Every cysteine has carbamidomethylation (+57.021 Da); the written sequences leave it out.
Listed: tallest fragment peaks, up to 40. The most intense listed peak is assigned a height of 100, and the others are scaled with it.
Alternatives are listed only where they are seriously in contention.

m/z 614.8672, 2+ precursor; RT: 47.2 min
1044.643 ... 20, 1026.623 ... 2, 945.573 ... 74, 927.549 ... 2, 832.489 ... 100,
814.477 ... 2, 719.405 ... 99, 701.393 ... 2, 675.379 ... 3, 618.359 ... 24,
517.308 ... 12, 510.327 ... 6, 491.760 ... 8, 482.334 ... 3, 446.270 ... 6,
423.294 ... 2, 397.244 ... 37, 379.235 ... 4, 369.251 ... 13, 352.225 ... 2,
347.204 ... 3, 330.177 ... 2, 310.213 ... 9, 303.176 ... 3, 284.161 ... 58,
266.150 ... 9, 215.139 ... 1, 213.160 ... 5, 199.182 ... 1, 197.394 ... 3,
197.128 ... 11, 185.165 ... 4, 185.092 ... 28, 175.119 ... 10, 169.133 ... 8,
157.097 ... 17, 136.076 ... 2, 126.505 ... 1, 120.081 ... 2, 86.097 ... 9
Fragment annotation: 175.119 y(1) +R, 347.204 y(3) +TA, 446.270 y(4) +V, 517.308 y(5) +A, 618.359 y(6) +T, 719.405 y(7) +T, 832.489 y(8) +I, 945.573 y(9) +L, 1044.643 y(10) +V, 185.092 b(2) +SP, 284.161 b(3) +V, 397.244 b(4) +L, 510.327 b(5) +I, 330.177 y(3)-NH3, 701.393 y(7)-H2O, 814.477 y(8)-H2O, 1026.623 y(10)-H2O, 266.150 b(3)-H2O, 379.235 b(4)-H2O, 157.097 a(2), 369.251 a(4), 482.334 a(5), 169.133 PV-CO internal, 185.165 VL-CO internal, 197.128 PV internal, 213.160 VL internal, 215.139 IT internal, 310.213 PVL internal, 423.294 PVLI internal, 86.097 Imm-L/I
ID: SPVLITTAVTAR
Conf.: firm
PTMs: none; Elemental formula: C54H97N15O17; Error: +0.9 ppm; Bonds covered: 9 of 11; Species: Sordaria macrospora; Precursor neutral mass: 1227.720 Da; Order not shown by the fragments: S1-P2, T10-A11

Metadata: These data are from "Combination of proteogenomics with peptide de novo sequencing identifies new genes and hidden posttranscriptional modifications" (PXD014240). Sample source (organism): Sordaria macrospora. Conditions of this sample: strain: R19027 (wild type); genotype: wild type; genome: PRJNA391581; material: mycelium; time: 7 days; medium: BMM liquid medium; method: trypsin digestion, pH 8. Digested with trypsin.